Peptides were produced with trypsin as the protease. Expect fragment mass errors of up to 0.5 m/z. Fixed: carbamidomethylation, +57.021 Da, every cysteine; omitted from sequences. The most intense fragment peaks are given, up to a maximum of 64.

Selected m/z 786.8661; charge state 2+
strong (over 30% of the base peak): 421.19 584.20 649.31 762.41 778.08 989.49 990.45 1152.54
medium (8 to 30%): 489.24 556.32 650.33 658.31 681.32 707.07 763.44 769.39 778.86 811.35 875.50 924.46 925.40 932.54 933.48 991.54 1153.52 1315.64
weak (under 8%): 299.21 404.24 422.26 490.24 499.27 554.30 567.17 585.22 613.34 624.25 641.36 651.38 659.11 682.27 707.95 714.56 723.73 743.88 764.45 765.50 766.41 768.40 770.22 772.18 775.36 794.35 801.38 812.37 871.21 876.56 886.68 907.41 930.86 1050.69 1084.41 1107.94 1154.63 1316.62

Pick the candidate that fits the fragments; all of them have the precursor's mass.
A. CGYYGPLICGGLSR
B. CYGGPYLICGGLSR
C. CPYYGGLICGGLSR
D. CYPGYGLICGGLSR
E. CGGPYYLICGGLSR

The answer is C.

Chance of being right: 0.99
Marked peaks: 421.19 [b3], 422.26 [b3 iso1], 489.24 [y5], 490.24 [y5 iso1], 556.32 [a4], 584.20 [b4], 585.22 [b4 iso1], 613.34 [a5], 624.25 [b5-NH3], 641.36 [b5], 649.31 [y6], 650.33 [y6 iso1], 658.31 [y12^2], 707.07 [y13^2], 762.41 [y7], 763.44 [y7 iso1], 778.08 [prec-H2O^2], 811.35 [b7], 812.37 [b7 iso1], 875.50 [y8], 876.56 [y8 iso1], 924.46 [b8], 925.40 [b8 iso1], 932.54 [y9], 933.48 [y9 iso1], 989.49 [y10], 990.45 [y10 iso1], 1084.41 [b9], 1152.54 [y11], 1153.52 [y11 iso1], 1315.64 [y12], 1316.62 [y12 iso1]